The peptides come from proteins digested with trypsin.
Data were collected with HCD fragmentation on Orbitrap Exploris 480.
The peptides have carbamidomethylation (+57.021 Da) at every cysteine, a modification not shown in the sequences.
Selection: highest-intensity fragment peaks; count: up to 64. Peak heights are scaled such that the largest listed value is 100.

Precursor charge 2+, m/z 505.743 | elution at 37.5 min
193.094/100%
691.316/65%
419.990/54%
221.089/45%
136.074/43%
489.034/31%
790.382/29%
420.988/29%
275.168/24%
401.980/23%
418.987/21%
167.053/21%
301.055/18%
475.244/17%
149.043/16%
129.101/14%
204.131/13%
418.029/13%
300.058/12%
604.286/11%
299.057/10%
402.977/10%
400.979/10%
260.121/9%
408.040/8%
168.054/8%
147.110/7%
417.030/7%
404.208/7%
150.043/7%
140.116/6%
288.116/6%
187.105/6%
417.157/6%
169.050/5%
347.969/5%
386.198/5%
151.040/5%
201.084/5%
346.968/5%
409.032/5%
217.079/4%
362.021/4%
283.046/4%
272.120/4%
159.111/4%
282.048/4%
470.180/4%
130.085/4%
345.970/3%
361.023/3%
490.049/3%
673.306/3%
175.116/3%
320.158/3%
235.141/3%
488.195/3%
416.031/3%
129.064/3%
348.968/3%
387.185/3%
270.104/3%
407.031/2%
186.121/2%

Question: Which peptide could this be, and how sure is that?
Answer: GYVSEAEAGK (99%)

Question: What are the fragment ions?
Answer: 147.110 = y1; 204.131 = y2; 275.168 = y3; 404.208 = y4; 475.244 = y5; 604.286 = y6; 691.316 = y7; 790.382 = y8; 221.089 = b2; 320.158 = b3; 129.101 = y1-H2O; 130.085 = y1-NH3; 186.121 = y2-H2O; 187.105 = y2-NH3; 386.198 = y4-H2O; 387.185 = y4-NH3; 673.306 = y7-H2O; 193.094 = a2; 129.064 = internal AG; 201.084 = internal EA; 217.079 = internal SE; 270.104 = internal SEA-H2O; 272.120 = internal AEA; 288.116 = internal SEA; 417.157 = internal SEAE; 136.074 = Imm-Y

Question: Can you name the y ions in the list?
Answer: y1, y2, y3, y4, y5, y6, y7 and y8.

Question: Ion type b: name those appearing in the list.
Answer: b2 and b3.

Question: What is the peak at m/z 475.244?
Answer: m/z 475.244: y5, the last 5 residues (AEAGK), charge 1+.

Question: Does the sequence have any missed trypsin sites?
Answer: None.